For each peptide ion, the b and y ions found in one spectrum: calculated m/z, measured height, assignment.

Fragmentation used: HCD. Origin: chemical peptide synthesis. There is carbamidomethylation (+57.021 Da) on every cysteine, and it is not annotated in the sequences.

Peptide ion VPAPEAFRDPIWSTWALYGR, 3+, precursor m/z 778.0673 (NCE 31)
175.119	5	y1
197.128	31	b2
232.140	3	y2
268.166	13	b3
383.206	3	y6++
395.204	9	y3
492.251	3	b9++
508.288	12	y4
570.285	3	y9++
579.325	26	y5
597.319	3	b11++
675.354	1	y11++
690.359	1	b12++
765.404	18	y6
866.452	12	y7
884.452	8	y14++
919.970	15	y15++
953.484	21	y8
983.495	3	b9
984.492	10	y16++
1033.018	100	y17++
1068.537	51	y18++
1117.063	18	y19++
1139.563	15	y9
1193.631	4	b11
1349.700	13	y11

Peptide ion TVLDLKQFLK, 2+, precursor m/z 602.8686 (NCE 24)
147.113	16	y1
201.123	38	b2
260.197	5	y2
314.207	8	b3
429.234	12	b4
502.811	100	y8++
535.324	9	y4
552.345	10	y9++
663.419	16	y5
776.503	15	y6
891.530	36	y7
945.540	10	b8
1004.614	71	y8
1058.625	16	b9

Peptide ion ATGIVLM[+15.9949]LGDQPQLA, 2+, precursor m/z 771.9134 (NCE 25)
203.139	32	y2
230.114	5	b3
343.198	18	b4
428.250	77	y4
442.266	25	b5
555.350	20	b6
556.309	3	y5
702.385	25	b7
728.357	8	y7
815.470	23	b8
841.441	12	y8
872.491	7	b9
987.518	15	b10
988.477	8	y9
1101.561	10	y10
1115.577	100	b11
1340.688	23	b13

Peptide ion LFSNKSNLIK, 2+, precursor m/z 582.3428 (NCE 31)
147.113	43	y1
260.197	16	y2
261.160	31	b2
348.192	5	b3
373.281	3	y3
396.206	3	b7++
408.751	6	y7++
452.267	48	y8++
462.235	1	b4
487.324	4	y4
525.801	67	y9++
574.356	27	y5
590.330	3	b5
702.451	15	y6
791.405	18	b7
816.494	19	y7
903.526	100	y8
904.489	50	b8
1017.573	9	b9
1050.594	15	y9